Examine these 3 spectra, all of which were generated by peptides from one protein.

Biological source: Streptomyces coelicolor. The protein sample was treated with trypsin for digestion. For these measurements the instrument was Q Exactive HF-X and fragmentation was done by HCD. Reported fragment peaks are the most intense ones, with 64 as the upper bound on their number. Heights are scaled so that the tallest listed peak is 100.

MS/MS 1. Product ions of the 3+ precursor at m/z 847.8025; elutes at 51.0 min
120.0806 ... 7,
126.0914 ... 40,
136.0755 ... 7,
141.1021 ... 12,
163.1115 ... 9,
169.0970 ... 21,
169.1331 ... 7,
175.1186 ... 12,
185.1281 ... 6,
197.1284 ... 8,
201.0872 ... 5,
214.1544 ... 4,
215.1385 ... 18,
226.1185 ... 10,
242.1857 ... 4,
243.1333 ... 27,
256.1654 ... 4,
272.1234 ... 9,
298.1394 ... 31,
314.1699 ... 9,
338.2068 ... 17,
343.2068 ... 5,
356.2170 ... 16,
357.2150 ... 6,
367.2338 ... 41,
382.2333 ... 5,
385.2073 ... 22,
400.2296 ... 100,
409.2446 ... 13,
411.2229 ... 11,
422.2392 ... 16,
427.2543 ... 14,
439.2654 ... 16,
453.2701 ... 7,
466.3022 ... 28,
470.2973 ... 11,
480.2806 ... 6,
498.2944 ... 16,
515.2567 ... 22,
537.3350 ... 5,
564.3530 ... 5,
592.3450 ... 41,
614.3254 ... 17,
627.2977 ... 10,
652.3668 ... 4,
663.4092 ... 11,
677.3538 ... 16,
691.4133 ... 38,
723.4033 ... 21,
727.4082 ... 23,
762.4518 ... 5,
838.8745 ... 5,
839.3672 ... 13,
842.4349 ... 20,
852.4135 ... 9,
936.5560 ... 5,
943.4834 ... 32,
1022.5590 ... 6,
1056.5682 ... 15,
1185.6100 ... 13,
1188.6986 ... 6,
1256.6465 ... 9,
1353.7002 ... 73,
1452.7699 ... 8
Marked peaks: 175.1186 y1 +R, 343.2068 y3 +PA, 400.2296 y4 +G, 515.2567 y5 +D, 614.3254 y6 +V, 727.4082 y7 +L, 842.4349 y8 +D, 943.4834 y9 +T, 1056.5682 y10 +L, 1185.6100 y11 +E, 1256.6465 y12 +A, 1353.7002 y13 +P, 677.3538 y13++, 1452.7699 y14 +V, 1022.5590 y20++, 243.1333 b2 +EL, 356.2170 b3 +L, 427.2543 b4 +A, 498.2944 b5 +A, 652.3668 b7 +PG, 723.4033 b8 +A, 1188.6986 b12, 338.2068 b3-H2O, 409.2446 b4-H2O, 480.2806 b5-H2O, 215.1385 a2, 470.2973 a5, 141.1021 internal AP-CO, 169.0970 internal AP, 169.1331 internal PV-CO, 185.1281 internal LA, 197.1284 internal PV, 201.0872 internal AE, 226.1185 internal APG, 256.1654 internal LAA, 272.1234 internal VDG, 298.1394 internal PAE, 314.1699 internal AEL, 367.2338 internal PVK[Acetyl], 385.2073 internal LVDG, 411.2229 internal PAEL, 422.2392 internal PGAPV, 466.3022 internal PVK[Acetyl]V, 592.3450 internal PGAPVK[Acetyl], 627.2977 internal PAELTD, 126.0914 immonium K(ac)-NH3
Hits:
1) ELLAAPGAPVK[Acetyl]VPAELTDLVDGPAR: 99%

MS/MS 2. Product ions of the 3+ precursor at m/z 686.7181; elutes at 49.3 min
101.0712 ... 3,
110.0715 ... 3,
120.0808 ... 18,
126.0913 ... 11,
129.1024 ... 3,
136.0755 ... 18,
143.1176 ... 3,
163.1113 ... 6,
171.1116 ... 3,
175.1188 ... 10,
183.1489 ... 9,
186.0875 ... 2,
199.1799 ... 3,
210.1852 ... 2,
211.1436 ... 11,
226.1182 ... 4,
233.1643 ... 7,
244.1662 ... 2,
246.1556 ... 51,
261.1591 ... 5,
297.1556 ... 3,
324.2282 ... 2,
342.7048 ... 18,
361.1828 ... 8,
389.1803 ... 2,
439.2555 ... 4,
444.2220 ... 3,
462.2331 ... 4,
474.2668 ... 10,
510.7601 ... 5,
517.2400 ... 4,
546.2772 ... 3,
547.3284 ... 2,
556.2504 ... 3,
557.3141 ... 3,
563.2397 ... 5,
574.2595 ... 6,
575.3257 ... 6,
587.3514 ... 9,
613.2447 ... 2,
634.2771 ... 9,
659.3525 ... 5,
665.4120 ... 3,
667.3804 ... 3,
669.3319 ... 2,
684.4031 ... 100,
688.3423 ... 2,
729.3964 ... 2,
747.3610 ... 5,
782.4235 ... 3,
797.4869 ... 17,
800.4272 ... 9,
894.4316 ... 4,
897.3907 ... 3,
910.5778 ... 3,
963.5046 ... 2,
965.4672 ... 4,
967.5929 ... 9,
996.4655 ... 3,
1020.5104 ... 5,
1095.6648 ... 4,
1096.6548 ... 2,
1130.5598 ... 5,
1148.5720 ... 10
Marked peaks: 175.1188 y1 +R, 246.1556 y2 +A, 361.1828 y3 +D, 474.2668 y4 +I, 587.3514 y5 +L, 684.4031 y6 +P, 342.7048 y6++, 797.4869 y7 +L, 910.5778 y8 +L, 967.5929 y9 +G, 261.1591 b2 +IF, 729.3964 b7, 800.4272 b8 +A, 1020.5104 b10 +YG, 510.7601 b10++, 546.2772 b11++ +A, 1148.5720 b12 +G, 667.3804 y6-NH3, 782.4235 b8-H2O, 1130.5598 b12-H2O, 233.1643 a2, 171.1116 internal GL, 183.1489 internal LP-CO, 186.0875 internal GAG, 211.1436 internal LP, 226.1182 internal PGA, 324.2282 internal LLP, 389.1803 internal PGAY, 439.2555 internal PLID, 462.2331 internal FGSK[Acetyl], 517.2400 internal PGAYGA, 120.0808 immonium F, 126.0913 immonium K(ac)-NH3, 136.0755 immonium Y, 143.1176 immonium K(ac)
Hits:
1) IFGSK[Acetyl]PGAYGAGLLPLIDAR: 99%

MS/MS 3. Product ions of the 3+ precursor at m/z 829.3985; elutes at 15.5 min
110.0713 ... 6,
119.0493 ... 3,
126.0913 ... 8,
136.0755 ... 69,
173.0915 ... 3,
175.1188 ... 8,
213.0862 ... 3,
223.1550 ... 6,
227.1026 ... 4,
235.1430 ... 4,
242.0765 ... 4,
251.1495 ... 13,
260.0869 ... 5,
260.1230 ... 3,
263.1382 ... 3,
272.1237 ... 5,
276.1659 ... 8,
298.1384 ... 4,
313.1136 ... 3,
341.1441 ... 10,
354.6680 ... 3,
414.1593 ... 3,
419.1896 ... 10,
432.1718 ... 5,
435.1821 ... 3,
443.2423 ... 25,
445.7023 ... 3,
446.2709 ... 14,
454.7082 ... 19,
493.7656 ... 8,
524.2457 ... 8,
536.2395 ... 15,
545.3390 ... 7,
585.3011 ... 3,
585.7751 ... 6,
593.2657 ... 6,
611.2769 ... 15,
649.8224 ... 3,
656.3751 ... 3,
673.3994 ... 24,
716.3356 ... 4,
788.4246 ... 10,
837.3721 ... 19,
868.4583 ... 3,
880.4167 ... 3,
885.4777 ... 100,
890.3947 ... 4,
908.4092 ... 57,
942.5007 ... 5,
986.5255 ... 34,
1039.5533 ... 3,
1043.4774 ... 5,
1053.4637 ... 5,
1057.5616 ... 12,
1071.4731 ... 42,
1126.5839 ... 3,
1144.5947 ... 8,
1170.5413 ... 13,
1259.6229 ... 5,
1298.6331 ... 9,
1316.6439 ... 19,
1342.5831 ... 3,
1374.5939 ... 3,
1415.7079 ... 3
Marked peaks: 175.1188 y1 +R, 276.1659 y2 +T, 446.2709 y3 +K[Acetyl], 545.3390 y4 +V, 673.3994 y5 +Q, 788.4246 y6 +D, 885.4777 y7 +P, 443.2423 y7++, 986.5255 y8 +T, 493.7656 y8++, 1057.5616 y9 +A, 1144.5947 y10 +S, 1259.6229 y11 +D, 1316.6439 y12 +G, 1415.7079 y13 +V, 251.1495 b2 +HL, 524.2457 b5 +TGD, 611.2769 b6 +S, 354.6680 b7++ +P, 837.3721 b8 +E, 419.1896 b8++, 908.4092 b9 +A, 454.7082 b9++, 1071.4731 b10 +Y, 536.2395 b10++, 1170.5413 b11 +V, 585.7751 b11++, 1342.5831 b13 +GD, 656.3751 y5-NH3, 868.4583 y7-NH3, 1039.5533 y9-H2O, 1126.5839 y10-H2O, 1298.6331 y12-H2O, 649.8224 y12-H2O++, 593.2657 b6-H2O, 890.3947 b9-H2O, 445.7023 b9-H2O++, 1053.4637 b10-H2O, 223.1550 a2, 880.4167 a9, 1043.4774 a10, 173.0915 internal AT, 213.0862 internal PD, 227.1026 internal PE, 235.1430 internal YV-CO, 242.0765 internal GDS-H2O, 260.0869 internal GDS, 260.1230 internal SAT, 263.1382 internal YV, 272.1237 internal VGD, 298.1384 internal PEA, 341.1441 internal PDQ, 110.0713 immonium H, 126.0913 immonium K(ac)-NH3, 136.0755 immonium Y
Hits:
1) HLTGDSPEAYVGDSATPDQVK[Acetyl]TR: 99%

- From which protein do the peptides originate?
  Cobalamin biosynthesis protein (cobN, Q9RJ19).

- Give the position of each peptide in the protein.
  ELLAAPGAPVKVPAELTDLVDGPAR (701-725), IFGSKPGAYGAGLLPLIDAR (979-998), HLTGDSPEAYVGDSATPDQVKTR (1071-1093).

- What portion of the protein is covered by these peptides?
  6% of the sequence (68 out of 1217 residues).